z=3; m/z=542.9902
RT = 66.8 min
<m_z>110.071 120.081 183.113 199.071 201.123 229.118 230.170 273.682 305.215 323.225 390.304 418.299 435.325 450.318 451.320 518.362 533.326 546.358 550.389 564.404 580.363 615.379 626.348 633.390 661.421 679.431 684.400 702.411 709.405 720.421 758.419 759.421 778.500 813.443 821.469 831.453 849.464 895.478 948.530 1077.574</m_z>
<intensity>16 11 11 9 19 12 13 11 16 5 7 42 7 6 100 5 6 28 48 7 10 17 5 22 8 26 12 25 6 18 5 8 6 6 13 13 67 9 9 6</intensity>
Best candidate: [TMTpro]-LQSSEVEVK[TMTpro]
Reliability: 0.99
Mods: a TMTpro tag on the N-terminus and a TMTpro tag on K9
Mass error: +0.1 ppm
Explained intensity: 76%
Bonds covered: 8 of 8
Measured neutral mass: 1625.949 Da
Fragment ions:
201.123  EV-CO internal
229.118  EV internal
305.215  intact tag
390.304  a1
418.299  b1
451.320  y1
518.362  a2
546.358  b2
550.389  y2
615.379  b3-H2O
633.390  b3
661.421  y3-H2O
679.431  y3
702.411  b4-H2O
720.421  b4
778.500  y4
821.469  a5
831.453  b5-H2O
849.464  b5
948.530  b6
1077.574  b7

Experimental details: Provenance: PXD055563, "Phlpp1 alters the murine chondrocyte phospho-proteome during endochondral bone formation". Species: Mus musculus. Sample conditions: material: chondrocytes; extract: total protein (unenriched); fraction: 02. The sample was digested using trypsin. Mass spectrometer used: Orbitrap Fusion Lumos.